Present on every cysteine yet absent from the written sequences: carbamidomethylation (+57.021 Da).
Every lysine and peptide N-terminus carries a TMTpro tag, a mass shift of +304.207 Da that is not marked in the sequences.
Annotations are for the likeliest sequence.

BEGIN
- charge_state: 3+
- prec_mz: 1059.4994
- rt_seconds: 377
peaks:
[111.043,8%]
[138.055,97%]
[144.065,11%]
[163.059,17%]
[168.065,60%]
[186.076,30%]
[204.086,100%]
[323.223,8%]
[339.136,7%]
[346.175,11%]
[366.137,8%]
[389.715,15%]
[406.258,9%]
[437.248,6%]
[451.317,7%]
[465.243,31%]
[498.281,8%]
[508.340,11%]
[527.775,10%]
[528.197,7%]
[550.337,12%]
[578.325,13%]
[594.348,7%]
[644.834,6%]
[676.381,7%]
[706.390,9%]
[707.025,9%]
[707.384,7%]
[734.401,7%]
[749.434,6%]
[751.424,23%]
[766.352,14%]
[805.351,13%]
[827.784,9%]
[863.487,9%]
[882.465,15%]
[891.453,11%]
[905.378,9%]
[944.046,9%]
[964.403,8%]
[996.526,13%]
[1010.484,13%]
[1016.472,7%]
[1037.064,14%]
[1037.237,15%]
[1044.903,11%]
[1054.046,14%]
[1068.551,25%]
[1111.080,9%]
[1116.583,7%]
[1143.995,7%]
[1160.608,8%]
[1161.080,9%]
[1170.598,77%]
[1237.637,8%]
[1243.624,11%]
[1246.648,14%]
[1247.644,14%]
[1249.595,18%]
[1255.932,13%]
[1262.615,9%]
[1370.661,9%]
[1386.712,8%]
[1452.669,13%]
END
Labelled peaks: none
ID: no peptide assigned

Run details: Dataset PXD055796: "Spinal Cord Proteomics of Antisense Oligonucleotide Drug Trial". The sample was obtained from Homo sapiens. Conditions of this sample: run type: fraction series; material: spinal cord tissue; extract: high-pH reversed-phase peptide fraction; fraction: 87. Peptides were produced with trypsin as the protease. Fragmentation: HCD; instrument: Orbitrap Astral.